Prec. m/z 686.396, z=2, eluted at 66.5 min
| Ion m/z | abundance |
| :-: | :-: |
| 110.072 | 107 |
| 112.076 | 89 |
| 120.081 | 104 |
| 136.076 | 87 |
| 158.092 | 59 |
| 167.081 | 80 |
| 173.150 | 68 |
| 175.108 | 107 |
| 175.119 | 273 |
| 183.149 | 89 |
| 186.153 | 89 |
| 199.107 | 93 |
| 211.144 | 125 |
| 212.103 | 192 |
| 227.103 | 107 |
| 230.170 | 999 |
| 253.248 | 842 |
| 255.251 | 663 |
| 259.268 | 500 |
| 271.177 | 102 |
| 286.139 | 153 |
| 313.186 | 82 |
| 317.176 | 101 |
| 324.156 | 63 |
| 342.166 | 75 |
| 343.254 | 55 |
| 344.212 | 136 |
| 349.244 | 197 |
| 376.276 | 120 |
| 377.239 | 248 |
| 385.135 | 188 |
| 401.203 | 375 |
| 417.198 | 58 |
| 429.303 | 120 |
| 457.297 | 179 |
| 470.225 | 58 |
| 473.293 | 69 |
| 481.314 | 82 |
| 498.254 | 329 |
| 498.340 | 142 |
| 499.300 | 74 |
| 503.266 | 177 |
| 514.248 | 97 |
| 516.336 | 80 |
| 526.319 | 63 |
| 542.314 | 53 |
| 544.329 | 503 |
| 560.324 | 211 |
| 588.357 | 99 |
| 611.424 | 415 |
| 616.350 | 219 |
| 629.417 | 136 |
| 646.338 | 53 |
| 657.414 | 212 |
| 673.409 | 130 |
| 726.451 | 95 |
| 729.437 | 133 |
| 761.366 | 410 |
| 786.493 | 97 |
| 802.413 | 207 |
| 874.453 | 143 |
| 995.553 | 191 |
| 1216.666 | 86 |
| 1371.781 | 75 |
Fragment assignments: 120.081 (immonium F); 158.092 (y1-NH3); 175.119 (y1); 230.170 (cleaved tag); 271.177 (y2-NH3); 349.244 (a1); 377.239 (b1); 385.135 (int PGDD); 481.314 (y4-NH3); 498.340 (y4); 611.424 (y5); 646.338 (b4); 726.451 (y6); 761.366 (b5); 874.453 (b6); 995.553 (y9); 1371.781 (p)
Assignment: (tmt)-FPGDDIPIIR, high
Modifications: a TMT 6/10/11-plex tag on the N-terminus
Chemical formula: C61[13C]4H103N14[15N]O17
Calculated mass: 1370.7761 Da
Share of listed intensity explained: 33%
Bond coverage: 5 of 9
Protein: Elongation factor Tu (KIW84_032255, A0A9D4XX16)
Protein positions: 220-229
Residues the ladder does not order: P2-D4, P7-I9

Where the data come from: The analysed material came from Lathyrus oleraceus subsp. oleraceus. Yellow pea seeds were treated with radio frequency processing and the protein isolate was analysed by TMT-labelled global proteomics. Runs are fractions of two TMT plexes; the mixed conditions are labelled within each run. The sample: material: seed protein isolate. Digest: trypsin. Measurements were performed with Q Exactive as the instrument.